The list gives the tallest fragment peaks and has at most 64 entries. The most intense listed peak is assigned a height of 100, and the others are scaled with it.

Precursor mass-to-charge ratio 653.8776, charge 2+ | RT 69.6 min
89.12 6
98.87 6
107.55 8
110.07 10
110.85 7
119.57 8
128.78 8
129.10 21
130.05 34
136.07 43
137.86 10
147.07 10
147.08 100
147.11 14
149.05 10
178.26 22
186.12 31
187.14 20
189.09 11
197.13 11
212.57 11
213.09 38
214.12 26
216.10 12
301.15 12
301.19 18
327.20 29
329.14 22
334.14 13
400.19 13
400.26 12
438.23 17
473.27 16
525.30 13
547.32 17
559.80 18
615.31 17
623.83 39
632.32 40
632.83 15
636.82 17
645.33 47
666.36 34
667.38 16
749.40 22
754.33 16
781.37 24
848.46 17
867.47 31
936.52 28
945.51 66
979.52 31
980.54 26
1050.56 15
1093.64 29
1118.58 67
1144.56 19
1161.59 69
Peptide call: NVLLAEHAQALK (99%)
Mods: none; Error: +0.1 ppm; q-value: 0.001; Neutral mass: 1305.741 Da
Ions assigned:
* 110.07 = immonium H
* 129.10 = y1-H2O
* 147.11 = y1
* 186.12 = a2
* 214.12 = b2
* 327.20 = b3
* 547.32 = y10²⁺
* 667.38 = y6
* 848.46 = b8
* 867.47 = y8
* 980.54 = y9
* 1093.64 = y10

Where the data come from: Sample conditions: organism: Saccharomyces cerevisiae. Proteins were digested with trypsin. Spectra were acquired by HCD fragmentation.